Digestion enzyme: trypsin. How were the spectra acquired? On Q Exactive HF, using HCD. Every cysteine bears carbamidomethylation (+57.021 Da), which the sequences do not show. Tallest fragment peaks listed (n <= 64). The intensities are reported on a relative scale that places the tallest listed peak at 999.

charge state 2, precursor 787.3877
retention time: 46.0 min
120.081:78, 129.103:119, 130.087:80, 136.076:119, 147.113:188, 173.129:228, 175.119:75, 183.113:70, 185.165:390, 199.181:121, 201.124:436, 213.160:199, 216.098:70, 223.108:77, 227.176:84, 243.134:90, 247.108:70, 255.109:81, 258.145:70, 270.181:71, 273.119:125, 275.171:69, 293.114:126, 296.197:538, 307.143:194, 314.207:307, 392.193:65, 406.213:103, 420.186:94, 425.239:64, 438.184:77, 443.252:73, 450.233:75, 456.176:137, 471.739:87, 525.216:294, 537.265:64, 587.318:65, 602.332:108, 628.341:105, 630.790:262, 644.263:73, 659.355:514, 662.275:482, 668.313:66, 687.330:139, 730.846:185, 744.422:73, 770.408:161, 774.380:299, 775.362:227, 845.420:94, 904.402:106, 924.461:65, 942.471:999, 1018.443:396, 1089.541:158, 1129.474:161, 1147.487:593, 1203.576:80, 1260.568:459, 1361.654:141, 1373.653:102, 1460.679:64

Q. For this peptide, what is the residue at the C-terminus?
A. Lysine, symbol K.

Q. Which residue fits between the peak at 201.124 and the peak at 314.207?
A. With a residue mass of 113.084, leucine or isoleucine (L/I) matches the gap of 113.083.

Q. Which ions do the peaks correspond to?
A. y(1) +K (147.113) | y(2) +C (307.143) | y(3) +M (438.184) | y(4) +S (525.216) | y(5) +H (662.275) | y(6) +I (775.362) | y(7) +E (904.402) | y(8) +N (1018.443) | y(9) +E (1147.487) | y(10) +L (1260.568) | y(10)++ (630.790) | y(11) +I (1373.653) | y(11)++ (687.330) | y(12) +S (1460.679) | y(12)++ (730.846) | b(2) +IS (201.124) | b(3) +I (314.207) | y(1)-H2O (129.103) | y(1)-NH3 (130.087) | y(5)-H2O (644.263) | y(9)-H2O (1129.474) | b(2)-H2O (183.113) | b(3)-H2O (296.197) | a(2) (173.129) | internal-IL-CO (199.181) | internal-IL (227.176) | internal-LE (243.134) | internal-SILE (443.252)

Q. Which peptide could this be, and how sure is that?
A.
1. ISILENEIHSMCK (0.99)

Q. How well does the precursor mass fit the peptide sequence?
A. The calculated m/z is 787.3893, so the error is -2.0 ppm.

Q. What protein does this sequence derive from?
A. Tropomyosin-1-like (LOC116307355, A0A6P8J928, Actinia tenebrosa), residues 148 to 160.

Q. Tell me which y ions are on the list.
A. y1, y2, y3, y4, y5, y6, y7, y8, y9, y10, y11 and y12.